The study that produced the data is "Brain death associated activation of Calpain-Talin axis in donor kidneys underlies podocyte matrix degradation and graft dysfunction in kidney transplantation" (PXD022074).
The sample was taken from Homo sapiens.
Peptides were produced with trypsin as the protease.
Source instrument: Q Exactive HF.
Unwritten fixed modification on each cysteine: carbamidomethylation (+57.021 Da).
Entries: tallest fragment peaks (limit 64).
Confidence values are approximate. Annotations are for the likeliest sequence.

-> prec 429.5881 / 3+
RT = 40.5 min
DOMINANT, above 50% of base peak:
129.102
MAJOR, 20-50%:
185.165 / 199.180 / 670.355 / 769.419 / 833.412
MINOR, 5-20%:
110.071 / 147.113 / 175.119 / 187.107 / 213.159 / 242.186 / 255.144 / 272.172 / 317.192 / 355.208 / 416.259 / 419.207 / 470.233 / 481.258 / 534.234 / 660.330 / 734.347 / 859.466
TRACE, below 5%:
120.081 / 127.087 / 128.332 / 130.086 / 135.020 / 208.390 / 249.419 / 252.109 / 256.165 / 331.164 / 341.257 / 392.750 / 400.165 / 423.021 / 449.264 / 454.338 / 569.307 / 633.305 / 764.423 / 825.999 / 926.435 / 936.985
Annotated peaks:
  175.119 y1
  272.172 y2
  419.207 y3
  534.234 y4
  633.305 y5
  734.347 y6
  833.412 y7
  481.258 y8++
  213.159 b2
  454.338 b4
  255.144 y2-NH3
  355.208 y3-CH4SO
  470.233 y4-CH4SO
  569.307 y5-CH4SO
  670.355 y6-CH4SO
  769.419 y7-CH4SO
  449.264 y8-CH4SO++
  185.165 a2
  341.257 internal LKV
Call: VLLKVTVDM[Oxidation]PR
Match confidence: high, 99%
Molecular formula: C57H103N15O16S
Calculated mass: 1285.7428 Da
Precursor error: -0.3 ppm
Matched intensity: 48%
Bonds covered: 9 of 10
Source protein: Low-density lipoprotein receptor-related protein 2 (LRP2, P98164)
Location: 2183-2193
Organism: Homo sapiens
Probable second peptide in the scan: LIDVNHYAKDEVAAR/4 at m/z 429.23, with y3 317.192, y4 416.259, y6 660.330, y8 859.466